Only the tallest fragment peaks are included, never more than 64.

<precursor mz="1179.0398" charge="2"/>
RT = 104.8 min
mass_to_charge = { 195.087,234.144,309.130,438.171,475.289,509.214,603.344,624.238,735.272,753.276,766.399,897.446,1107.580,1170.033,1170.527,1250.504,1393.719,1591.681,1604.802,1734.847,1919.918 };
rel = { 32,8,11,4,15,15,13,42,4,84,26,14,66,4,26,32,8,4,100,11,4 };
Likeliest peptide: GHNEADEPNGTQPLMYQQISK
Est. probability: 0.99
Runners-up: -
Mods: none
Error: -4.4 ppm
Bond coverage: 13 of 20
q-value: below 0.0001
Measured neutral mass: 2356.065 Da
Residues the ladder does not order: G1-H2, P8-N9, G10-Q12, P13-L14, Q18-I19, S20-K21
Explained peaks: y2+ 234.14, y4+ 475.29, y5+ 603.34, y6+ 766.40, y7+ 897.45, y9+ 1107.58, y12+ 1393.72, y14+ 1604.80, y17+ 1919.92, b2+ 195.09, b3+ 309.13, b4+ 438.17, b5+ 509.21, b6+ 624.24, b7+ 753.28, b12+ 1250.50, b15+ 1591.68, b7-H2O+ 735.27, precursor-H2O++ 1170.03, precursor-NH3++ 1170.53

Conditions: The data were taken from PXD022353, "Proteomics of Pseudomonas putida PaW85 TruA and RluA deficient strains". Sample: Pseudomonas putida KT2440. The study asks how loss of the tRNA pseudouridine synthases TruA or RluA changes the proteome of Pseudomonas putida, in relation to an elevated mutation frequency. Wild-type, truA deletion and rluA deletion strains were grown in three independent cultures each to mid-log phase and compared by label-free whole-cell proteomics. Peptides were produced with trypsin as the protease. Spectra from LTQ Orbitrap XL.